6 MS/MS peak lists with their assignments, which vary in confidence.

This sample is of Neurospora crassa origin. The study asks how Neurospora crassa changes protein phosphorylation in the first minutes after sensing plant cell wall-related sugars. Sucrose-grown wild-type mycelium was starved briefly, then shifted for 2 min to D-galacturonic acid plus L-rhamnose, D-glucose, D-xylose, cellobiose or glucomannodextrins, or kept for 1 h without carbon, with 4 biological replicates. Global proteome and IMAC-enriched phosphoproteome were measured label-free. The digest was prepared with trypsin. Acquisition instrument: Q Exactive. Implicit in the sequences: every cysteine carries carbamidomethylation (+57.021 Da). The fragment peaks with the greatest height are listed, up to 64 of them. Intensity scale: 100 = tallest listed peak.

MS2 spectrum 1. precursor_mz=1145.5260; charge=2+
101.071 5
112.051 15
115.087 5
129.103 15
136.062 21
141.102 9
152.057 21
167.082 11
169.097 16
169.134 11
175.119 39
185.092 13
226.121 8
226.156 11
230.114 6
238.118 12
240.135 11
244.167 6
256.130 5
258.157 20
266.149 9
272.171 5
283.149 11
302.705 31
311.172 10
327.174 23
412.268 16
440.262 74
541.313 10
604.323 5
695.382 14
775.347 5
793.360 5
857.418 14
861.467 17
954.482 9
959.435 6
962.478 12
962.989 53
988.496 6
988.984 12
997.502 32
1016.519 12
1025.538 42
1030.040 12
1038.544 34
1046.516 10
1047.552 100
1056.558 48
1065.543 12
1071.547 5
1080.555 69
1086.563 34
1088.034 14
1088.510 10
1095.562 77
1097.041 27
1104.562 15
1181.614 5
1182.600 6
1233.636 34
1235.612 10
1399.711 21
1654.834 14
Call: RTS[Phospho]LPSAPS[Phospho]PTAAGTSSVSLSR (fair, 70%); or RT[Phospho]SLPSAPS[Phospho]PTAAGTSSVSLSR (speculative, 10%); or anything else (speculative, 20%)
Assignments (top candidate):
175.12 y1
230.11 AGT internal
238.12 PSA-H2O internal
256.13 PSA internal
258.16 b2
327.17 b3-H3PO4
440.26 b4-H3PO4
695.38 b7-H3PO4
775.35 b7-H2O
793.36 b7
959.44 b9-H3PO4
1233.64 y13
1399.71 y15-H3PO4
1654.83 y18-H3PO4

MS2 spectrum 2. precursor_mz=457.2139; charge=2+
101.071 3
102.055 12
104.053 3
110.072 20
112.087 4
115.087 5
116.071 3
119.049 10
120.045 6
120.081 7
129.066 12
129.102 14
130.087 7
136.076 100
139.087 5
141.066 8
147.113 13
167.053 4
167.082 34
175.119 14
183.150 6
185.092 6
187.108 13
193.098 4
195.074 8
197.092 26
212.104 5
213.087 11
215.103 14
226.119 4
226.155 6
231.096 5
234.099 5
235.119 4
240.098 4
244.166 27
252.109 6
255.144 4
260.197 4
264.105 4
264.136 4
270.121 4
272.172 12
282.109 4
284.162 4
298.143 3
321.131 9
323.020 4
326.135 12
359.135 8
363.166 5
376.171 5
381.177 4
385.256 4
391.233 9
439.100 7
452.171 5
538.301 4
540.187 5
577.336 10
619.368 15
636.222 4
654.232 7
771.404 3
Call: QVQS[Phospho]MIK (fair, 65%); or AS[Phospho]PSVFPK picked at isotope +1 (speculative, 10%); or anything else (speculative, 25%)
Assignments (top candidate):
101.07 a1
104.05 immonium M
129.10 y1-H2O
130.09 y1-NH3
147.11 y1
260.20 y2
391.23 y3
636.22 b5-H2O
654.23 b5

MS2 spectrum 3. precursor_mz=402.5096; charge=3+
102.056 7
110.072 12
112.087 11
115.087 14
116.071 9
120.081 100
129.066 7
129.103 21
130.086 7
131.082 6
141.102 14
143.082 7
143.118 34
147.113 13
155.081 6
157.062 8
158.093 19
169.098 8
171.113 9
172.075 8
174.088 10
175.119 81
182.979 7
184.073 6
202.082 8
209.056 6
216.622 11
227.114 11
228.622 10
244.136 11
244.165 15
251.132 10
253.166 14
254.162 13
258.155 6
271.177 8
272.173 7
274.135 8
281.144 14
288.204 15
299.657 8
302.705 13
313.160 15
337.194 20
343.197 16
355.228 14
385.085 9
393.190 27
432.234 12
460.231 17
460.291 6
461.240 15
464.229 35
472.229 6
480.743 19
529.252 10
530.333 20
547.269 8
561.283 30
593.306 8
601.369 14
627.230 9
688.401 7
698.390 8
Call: SRS[Phospho]FSPASMR (good, 90%); or S[Phospho]RSFSPASMR (speculative, 5%)
Modified residues: phosphorylation on S3
Formula: C46H77N16O18PS
Intensity explained: 45%
Assignments (top candidate):
112.09 immonium R-NH3
120.08 immonium F
141.10 PA-CO internal
158.09 y1-NH3
169.10 PA internal
175.12 y1
227.11 b2-NH3
244.14 b2
274.14 b5-H3PO4++
281.14 y5++
313.16 b3-H3PO4
393.19 y3
460.23 b4-H3PO4
464.23 y4
547.27 b5-H3PO4
561.28 y5
627.23 b5-H2O

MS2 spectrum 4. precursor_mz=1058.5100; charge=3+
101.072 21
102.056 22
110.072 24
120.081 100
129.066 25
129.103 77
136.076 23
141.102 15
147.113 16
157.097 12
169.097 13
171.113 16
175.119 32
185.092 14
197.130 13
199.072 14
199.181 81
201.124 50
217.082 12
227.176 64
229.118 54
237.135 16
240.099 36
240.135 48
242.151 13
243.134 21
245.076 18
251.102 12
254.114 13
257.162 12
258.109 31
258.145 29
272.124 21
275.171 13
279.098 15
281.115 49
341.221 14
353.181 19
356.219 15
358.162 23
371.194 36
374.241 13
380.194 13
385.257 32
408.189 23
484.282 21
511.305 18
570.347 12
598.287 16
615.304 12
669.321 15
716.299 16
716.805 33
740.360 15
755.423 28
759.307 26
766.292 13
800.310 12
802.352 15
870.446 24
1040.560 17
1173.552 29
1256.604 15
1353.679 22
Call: S[Phospho]LSEAGAAALGLDPSSLLSPTDGIDGQGQPLR (tentative, 40%); or SLS[Phospho]EAGAAALGLDPSSLLSPTDGIDGQGQPLR (speculative, 35%); or SLSEAGAAALGLDPSSLLS[Phospho]PTDGIDGQGQPLR (speculative, 15%)
Assignments (top candidate):
101.07 immonium Q
102.06 immonium E
175.12 y1
257.16 y4++
385.26 y3
570.35 y5
598.29 b7-H3PO4
669.32 b8-H3PO4
740.36 b9-H3PO4
755.42 y7
870.45 y8
1040.56 y10
1256.60 y12
1353.68 y13

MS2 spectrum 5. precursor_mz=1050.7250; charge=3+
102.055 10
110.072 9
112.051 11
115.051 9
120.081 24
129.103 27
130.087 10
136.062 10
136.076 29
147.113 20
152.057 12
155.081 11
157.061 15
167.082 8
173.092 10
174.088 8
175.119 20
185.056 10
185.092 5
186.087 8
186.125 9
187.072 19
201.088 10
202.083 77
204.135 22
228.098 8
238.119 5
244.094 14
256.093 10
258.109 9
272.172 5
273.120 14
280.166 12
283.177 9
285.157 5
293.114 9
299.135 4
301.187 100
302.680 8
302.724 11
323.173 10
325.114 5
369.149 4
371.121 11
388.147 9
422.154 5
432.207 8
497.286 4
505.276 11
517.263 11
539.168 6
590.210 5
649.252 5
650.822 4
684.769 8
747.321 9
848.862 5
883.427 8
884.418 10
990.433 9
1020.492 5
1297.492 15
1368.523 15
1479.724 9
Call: SNADGEGFAEGEYEEVAGGS[Phospho]DHDDDSEPGK (good, 90%)
Modified residues: phosphorylation on S20
Formula: C124H177N34O61P
Intensity explained: 71%
Assignments:
102.06 immonium E
110.07 immonium H
115.05 GG internal
120.08 immonium F
129.10 y1-H2O
130.09 y1-NH3
136.08 immonium Y
147.11 y1
155.08 PG internal
173.09 AE-CO internal
174.09 a2
185.06 b2-NH3
186.09 NA internal
186.13 y2-H2O
187.07 AD internal
201.09 AE internal
202.08 b2
204.14 y2
244.09 ADG internal
256.09 b3-NH3
258.11 AEG internal
273.12 b3
283.18 y3-H2O
285.16 VAGG internal
293.11 EY internal
301.19 y3
371.12 b4-NH3
388.15 b4
422.15 EYE internal
517.26 y5
649.25 y13-H3PO4++
684.77 y14-H3PO4++
747.32 y7
1297.49 y13-H3PO4
1368.52 y14-H3PO4

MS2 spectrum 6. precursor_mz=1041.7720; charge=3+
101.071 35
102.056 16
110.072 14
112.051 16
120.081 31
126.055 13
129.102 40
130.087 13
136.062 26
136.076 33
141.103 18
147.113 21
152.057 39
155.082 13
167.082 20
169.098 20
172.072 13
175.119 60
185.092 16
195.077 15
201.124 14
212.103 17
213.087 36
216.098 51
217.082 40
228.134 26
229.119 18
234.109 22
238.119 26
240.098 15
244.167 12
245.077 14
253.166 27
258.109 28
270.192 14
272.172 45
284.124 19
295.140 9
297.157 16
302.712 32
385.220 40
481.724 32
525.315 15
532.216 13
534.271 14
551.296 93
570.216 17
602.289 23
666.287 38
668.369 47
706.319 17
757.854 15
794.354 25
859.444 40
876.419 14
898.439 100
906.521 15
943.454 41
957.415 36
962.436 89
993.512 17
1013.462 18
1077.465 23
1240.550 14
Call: IRDPS[Phospho]PPNPDANGDLDEYDPAQSM[Oxidation]QER (good, 90%)
Modified residues: phosphorylation on S5 and oxidation on M24
Formula: C125H192N37O53PS
Intensity explained: 46%
Assignments:
101.07 immonium Q
102.06 immonium E
136.08 immonium Y
175.12 y1
253.17 b2-NH3
270.19 b2
284.12 PDA internal
297.16 PAQ internal
385.22 b3
481.72 y8++
551.30 b5-H3PO4
570.22 PDANGD internal
602.29 y5-CH4SO
666.29 y5
794.35 y6
859.44 b8-H3PO4
898.44 y8-CH4SO
957.42 b8
962.44 y8
1013.46 y9-CH4SO
1077.47 y9
1240.55 b11